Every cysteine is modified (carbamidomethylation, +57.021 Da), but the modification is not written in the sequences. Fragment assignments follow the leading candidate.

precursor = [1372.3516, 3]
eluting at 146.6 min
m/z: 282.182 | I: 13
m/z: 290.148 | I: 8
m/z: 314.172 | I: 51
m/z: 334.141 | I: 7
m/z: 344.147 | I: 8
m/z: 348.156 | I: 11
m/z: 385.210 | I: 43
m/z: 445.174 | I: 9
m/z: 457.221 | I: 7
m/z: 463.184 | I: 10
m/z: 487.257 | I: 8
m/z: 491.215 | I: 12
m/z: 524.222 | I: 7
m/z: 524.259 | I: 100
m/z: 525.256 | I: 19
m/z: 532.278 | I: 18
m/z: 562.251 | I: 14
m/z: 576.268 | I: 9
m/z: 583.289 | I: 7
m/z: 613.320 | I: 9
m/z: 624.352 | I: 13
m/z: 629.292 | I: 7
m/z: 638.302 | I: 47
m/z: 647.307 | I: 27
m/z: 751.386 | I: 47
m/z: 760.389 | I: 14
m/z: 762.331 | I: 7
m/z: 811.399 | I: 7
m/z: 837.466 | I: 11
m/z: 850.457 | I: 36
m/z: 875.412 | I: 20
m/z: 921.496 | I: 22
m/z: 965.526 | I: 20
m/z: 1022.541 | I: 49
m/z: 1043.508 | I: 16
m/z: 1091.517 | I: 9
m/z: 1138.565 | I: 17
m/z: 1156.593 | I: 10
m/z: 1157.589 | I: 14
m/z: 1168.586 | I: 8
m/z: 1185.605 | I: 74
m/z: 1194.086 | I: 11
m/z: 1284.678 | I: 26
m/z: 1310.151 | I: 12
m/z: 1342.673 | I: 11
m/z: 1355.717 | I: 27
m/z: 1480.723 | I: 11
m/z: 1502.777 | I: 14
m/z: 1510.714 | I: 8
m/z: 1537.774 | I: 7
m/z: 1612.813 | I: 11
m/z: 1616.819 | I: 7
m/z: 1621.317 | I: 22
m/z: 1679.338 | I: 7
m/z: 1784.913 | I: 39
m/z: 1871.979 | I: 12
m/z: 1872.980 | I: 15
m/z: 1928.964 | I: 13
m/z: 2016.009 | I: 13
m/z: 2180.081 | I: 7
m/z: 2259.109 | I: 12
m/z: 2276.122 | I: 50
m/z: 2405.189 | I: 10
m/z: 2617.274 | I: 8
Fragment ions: {"y2 +DR": 290.148, "y4 +PH": 524.259, "y5 +N": 638.302, "y6 +L": 751.386, "y7 +V": 850.457, "y8 +A": 921.496, "y9 +T": 1022.541, "y10 +Y": 1185.605, "y11 +V": 1284.678, "y12 +A": 1355.717, "y13 +F": 1502.777, "y14 +N": 1616.819, "y16 +PA": 1784.913, "y18 +GS": 1928.964, "y19 +S": 2016.009, "y21 +PY": 2276.122, "y21^2+": 1138.565, "y24 +NVQ": 2617.274, "b3 +ALE": 314.172, "b4 +A": 385.210, "b5 +F": 532.278, "b6 +D": 647.307, "b7 +L": 760.389, "b8 +D": 875.412, "b10 +PA": 1043.508, "b11 +L": 1156.593, "b12 +W": 1342.673, "b15 +GVN": 1612.813, "y10-17": 1168.586, "y21-17": 2259.109, "y22-17^2+": 1194.086, "b6-18": 629.292, "internal PAL": 282.182, "internal AFD": 334.141, "internal DLD": 344.147, "internal EAF": 348.156, "internal WGVN": 457.221, "internal EAFD": 463.184, "internal FDLD": 491.215, "internal PALWGV": 624.352, "b11 13C": 1157.589}
Putative IDs:
* ALEAFDLDPALWGVNVQPYSGSPANFAVYTAVLNPHDR 99%
Molecular formula: C189H276N48O56
Error: +2.5 ppm
Matched intensity: 79%
Cleavages seen: 27 of 37
Protein: Serine hydroxymethyltransferase (SHMT2, E6ZF77)
Precursor neutral mass: 4114.033 Da
Order not shown by the fragments: A1-E3, P9-A10, G13-V14, V16-Q17, P18-Y19, G21-S22, P23-A24, P35-H36, D37-R38

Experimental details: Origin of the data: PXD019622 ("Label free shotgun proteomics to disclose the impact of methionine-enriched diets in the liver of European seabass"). The sample comes from Dicentrarchus labrax. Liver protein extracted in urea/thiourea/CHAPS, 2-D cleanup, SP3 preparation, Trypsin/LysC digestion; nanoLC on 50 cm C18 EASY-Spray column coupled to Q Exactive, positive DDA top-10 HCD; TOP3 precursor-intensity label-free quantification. Conditions of this sample: material: liver; time: 85 days of feeding. Digestion was done with trypsin. Spectra were acquired on Q Exactive.